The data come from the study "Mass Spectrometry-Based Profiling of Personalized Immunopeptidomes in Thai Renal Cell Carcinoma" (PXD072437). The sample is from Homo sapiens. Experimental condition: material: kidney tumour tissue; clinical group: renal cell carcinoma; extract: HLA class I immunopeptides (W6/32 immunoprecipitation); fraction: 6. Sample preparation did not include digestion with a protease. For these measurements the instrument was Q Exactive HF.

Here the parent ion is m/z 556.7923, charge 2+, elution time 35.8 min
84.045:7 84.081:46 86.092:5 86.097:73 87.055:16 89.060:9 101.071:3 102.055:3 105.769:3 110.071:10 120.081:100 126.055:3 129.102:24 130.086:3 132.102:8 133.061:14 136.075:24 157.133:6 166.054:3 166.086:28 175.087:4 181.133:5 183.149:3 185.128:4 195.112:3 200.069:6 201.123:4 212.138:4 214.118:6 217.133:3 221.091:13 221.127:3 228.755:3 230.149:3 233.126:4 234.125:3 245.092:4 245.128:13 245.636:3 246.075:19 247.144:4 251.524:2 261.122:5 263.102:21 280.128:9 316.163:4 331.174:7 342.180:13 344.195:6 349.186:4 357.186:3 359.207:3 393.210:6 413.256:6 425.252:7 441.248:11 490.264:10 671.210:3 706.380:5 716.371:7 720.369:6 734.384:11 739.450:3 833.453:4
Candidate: KTYPPFVNF
Match confidence: 0.99
PTMs: none
Calculated monoisotopic mass: 1111.5702 Da
Error: -0.2 ppm
Matched intensity: 50%
Bonds covered: 6 of 8
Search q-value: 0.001
Protein match: Protein ECT2 (ECT2, Q9H8V3)
Taxon: Homo sapiens
Stretches of unproven order: K1-T2, P5-F6
Annotated peaks: y1 166.09, y2 280.13, y6 720.37, b2 230.15, b3 393.21, b4 490.26, b4^2 245.64, b6 734.38, b7 833.45, y2-NH3 263.10, b2-H2O 212.14, b6-H2O 716.37, internal-PPF 342.18, internal-PFV 344.20, internal-PPFV 441.25, imm(K-NH3) 84.08, imm(N) 87.06, imm(F) 120.08, imm(Y) 136.08